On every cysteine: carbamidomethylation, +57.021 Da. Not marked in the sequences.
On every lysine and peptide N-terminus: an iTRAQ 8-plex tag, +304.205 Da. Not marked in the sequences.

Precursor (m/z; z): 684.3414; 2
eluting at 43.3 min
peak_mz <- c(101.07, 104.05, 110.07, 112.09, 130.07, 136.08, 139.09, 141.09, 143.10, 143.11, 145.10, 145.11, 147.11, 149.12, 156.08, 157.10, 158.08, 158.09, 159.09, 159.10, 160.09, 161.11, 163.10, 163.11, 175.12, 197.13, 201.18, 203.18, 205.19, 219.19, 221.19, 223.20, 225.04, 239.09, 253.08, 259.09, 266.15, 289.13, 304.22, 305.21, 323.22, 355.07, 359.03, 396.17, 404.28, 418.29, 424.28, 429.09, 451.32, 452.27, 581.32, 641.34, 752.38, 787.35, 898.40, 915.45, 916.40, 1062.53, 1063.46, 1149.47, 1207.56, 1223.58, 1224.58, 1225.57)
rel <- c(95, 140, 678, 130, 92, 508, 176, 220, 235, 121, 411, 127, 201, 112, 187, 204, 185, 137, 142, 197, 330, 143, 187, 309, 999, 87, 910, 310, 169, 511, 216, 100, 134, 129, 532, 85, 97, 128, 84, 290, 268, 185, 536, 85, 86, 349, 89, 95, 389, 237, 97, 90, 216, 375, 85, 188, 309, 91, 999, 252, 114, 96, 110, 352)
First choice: FEGNYFMR, near certain
PTMs: only the fixed ones
Error: +2.6 ppm
Intensity explained: 22%
Bonds covered: 6 of 7
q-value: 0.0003
Protein's organism: Penaeus vannamei
Residues whose order the peaks leave open: G3-N4
Ions assigned:
immonium M: 104.05
immonium R-NH3: 112.09
immonium Y: 136.08
y1-NH3: 158.09
y1: 175.12
y2-NH3: 289.13
a1: 424.28
b2: 581.32
b4: 752.38
y6: 787.35
y7-H2O: 898.40
b5: 915.45
y7: 916.40
b6: 1062.53

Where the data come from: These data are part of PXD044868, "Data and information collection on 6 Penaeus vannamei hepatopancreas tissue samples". organism=Penaeus vannamei. Hepatopancreas protein extraction, iTRAQ labelling of pooled subgroups (3 per group), LC-MS/MS on a Q Exactive HF. The sample: material: hepatopancreas; treatment: white spot syndrome virus infection; time: 12 h post infection. The peptides come from proteins digested with trypsin. Analysis was carried out on Q Exactive HF.